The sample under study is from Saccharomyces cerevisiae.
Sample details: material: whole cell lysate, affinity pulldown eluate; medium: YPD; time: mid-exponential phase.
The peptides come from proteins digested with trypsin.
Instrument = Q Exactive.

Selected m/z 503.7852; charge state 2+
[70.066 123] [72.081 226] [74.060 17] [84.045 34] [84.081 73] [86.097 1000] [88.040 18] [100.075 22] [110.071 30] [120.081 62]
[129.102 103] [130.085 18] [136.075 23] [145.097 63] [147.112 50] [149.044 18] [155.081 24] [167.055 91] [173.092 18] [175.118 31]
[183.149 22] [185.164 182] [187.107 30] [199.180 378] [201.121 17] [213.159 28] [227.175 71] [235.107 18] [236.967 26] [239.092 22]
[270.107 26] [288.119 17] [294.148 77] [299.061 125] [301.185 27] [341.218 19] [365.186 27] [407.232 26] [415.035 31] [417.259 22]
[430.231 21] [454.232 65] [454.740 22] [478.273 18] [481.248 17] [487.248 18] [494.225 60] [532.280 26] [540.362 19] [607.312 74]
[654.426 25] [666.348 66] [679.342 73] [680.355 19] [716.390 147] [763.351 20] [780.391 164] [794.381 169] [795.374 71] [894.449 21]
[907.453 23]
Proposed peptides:
1. IINSTALM[Oxidation]K | secure
Mods: oxidation on M8
Formula: C43H79N11O14S
Share of listed intensity explained: 53%
Cleavages seen: 6 of 8
Protein's organism: Saccharomyces cerevisiae
Observed mass: 1005.556 Da
Ion assignments: 74.060 imm T; 84.081 imm K-NH3; 86.097 imm L/I; 129.102 y1-H2O; 130.085 y1-NH3; 145.097 int(TA-CO); 147.112 y1; 155.081 int(TA-H2O); 173.092 int(TA); 199.180 a2; 227.175 b2; 294.148 y2; 341.218 b3; 407.232 y3; 478.273 y4; 666.348 y6; 716.390 y7-CH4SO; 780.391 y7